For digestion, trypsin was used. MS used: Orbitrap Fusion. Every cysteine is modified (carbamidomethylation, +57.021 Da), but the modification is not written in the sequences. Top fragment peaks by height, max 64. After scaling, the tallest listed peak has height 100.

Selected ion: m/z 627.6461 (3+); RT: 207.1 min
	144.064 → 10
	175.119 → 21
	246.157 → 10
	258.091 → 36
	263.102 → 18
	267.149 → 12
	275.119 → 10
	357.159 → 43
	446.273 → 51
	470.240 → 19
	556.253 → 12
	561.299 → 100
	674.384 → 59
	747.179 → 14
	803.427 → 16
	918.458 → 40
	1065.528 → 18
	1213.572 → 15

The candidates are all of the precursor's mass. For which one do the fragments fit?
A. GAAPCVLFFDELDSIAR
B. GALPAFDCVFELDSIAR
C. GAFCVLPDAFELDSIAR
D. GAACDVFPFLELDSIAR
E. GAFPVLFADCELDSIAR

Option A. In terms of matched b and y ions, the counts are 9 for A, 6 for B, 6 for C, 6 for D and 7 for E.

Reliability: 99%
Ions assigned: y1 (175.119), y2 (246.157), y4 (446.273), y5 (561.299), y6 (674.384), y7 (803.427), y8 (918.458), y9 (1065.528), b6 (556.253), PC internal (258.091), FD internal (263.102), PCV internal (357.159), PCVL internal (470.240)